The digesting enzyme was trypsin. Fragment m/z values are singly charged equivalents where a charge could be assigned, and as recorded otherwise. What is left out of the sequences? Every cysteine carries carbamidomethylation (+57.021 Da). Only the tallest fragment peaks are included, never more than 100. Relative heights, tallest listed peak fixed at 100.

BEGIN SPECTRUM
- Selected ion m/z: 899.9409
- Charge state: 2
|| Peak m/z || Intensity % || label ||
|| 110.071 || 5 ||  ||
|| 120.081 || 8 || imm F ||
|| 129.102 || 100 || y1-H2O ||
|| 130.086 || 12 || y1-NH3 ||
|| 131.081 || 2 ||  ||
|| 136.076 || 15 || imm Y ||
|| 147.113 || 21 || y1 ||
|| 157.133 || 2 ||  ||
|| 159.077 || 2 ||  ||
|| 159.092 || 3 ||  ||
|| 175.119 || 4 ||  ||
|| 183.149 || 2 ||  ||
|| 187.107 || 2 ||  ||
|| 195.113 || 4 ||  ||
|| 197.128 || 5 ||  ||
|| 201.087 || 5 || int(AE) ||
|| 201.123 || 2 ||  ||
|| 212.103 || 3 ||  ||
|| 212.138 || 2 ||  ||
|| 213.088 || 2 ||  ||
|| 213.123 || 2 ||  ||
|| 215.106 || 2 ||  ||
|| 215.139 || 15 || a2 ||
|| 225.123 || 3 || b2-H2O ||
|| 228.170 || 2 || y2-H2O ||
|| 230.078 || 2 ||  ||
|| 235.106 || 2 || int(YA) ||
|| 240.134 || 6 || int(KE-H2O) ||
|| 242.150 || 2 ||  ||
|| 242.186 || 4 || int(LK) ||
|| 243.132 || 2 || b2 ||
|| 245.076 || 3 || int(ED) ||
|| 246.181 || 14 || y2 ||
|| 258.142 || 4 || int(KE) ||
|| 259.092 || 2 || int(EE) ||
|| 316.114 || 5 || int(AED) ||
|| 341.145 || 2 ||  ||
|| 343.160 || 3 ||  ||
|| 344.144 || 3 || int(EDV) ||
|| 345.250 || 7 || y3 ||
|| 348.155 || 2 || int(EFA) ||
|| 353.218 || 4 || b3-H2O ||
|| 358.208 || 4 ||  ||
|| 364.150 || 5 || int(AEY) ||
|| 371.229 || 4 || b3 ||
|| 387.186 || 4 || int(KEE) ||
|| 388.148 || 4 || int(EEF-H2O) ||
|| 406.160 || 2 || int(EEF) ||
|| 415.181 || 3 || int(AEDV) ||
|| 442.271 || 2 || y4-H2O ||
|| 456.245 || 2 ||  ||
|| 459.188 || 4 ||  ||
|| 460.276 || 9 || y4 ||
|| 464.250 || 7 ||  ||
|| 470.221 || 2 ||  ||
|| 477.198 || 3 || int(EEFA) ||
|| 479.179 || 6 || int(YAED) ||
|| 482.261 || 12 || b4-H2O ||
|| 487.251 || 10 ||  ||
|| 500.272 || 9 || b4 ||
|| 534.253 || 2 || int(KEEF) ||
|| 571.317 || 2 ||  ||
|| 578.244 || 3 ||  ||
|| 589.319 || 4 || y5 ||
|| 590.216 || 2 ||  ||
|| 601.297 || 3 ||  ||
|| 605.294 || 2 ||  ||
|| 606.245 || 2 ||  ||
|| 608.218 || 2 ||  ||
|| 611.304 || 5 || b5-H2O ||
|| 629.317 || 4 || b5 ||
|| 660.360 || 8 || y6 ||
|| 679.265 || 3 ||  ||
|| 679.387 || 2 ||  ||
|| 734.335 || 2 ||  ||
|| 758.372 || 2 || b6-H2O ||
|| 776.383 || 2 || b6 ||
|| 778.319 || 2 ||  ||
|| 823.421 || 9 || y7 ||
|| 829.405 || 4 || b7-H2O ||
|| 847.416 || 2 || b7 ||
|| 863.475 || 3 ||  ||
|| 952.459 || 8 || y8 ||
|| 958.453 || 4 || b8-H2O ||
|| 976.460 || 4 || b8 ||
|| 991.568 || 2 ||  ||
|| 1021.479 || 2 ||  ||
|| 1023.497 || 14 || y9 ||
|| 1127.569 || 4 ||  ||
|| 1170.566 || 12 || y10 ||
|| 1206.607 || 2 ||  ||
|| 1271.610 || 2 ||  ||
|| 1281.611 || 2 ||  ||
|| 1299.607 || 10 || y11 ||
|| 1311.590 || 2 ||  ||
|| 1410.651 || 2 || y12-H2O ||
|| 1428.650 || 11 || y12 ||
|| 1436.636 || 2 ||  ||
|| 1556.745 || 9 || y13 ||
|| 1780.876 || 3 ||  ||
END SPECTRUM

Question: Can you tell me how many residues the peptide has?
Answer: 15 residues long.

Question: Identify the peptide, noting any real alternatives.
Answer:
1. ELKEEFAEYAEDVVK, 99%

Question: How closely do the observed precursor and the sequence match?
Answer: Using the theoretical m/z of 899.9409, one obtains an error of 0.0 ppm.

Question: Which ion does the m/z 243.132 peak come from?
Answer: The peak at m/z 243.132 is the ion b2, which here means the first 2 residues (EL), charge 1+.